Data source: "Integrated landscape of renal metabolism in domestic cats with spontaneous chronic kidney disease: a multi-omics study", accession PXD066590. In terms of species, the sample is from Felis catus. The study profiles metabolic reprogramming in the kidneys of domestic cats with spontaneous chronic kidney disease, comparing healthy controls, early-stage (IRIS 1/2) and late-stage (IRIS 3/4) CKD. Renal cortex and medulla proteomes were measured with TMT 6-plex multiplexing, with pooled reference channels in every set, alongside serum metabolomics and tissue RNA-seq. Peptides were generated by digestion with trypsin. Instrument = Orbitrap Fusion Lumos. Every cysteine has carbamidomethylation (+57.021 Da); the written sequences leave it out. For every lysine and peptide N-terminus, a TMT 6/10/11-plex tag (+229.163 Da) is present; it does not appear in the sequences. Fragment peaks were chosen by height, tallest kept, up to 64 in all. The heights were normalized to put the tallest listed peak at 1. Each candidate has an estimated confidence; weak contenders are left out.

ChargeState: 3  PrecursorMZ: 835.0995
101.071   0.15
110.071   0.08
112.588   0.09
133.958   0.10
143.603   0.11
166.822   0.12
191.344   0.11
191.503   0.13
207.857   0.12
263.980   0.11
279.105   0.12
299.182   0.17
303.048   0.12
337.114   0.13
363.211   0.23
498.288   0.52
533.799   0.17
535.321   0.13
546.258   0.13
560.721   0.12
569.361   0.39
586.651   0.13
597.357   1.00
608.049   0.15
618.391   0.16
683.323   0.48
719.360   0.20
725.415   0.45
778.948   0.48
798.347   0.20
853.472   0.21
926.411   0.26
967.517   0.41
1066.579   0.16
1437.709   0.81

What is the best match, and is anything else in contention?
{"GGPGVQQNVPSTLLQDHENQR": 0.99}

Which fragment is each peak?
101.071 = immonium Q; 110.071 = immonium H; 498.288 = b4+; 546.258 = y4+; 569.361 = a5+; 597.357 = b5+; 683.323 = y5+; 719.360 = y12++; 725.415 = b6+; 798.347 = y6+; 853.472 = b7+; 926.411 = y7+; 967.517 = b8+; 1066.579 = b9+; 1437.709 = y12+

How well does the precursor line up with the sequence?
The m/z should be 835.0999 in theory, so the error is -0.5 ppm.

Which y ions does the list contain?
y4, y5, y6, y7 and y12.

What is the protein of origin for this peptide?
WASP actin nucleation promoting factor (WAS, A0ABI7W7Q1), residues 14 to 34.

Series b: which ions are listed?
b4, b5, b6, b7, b8 and b9.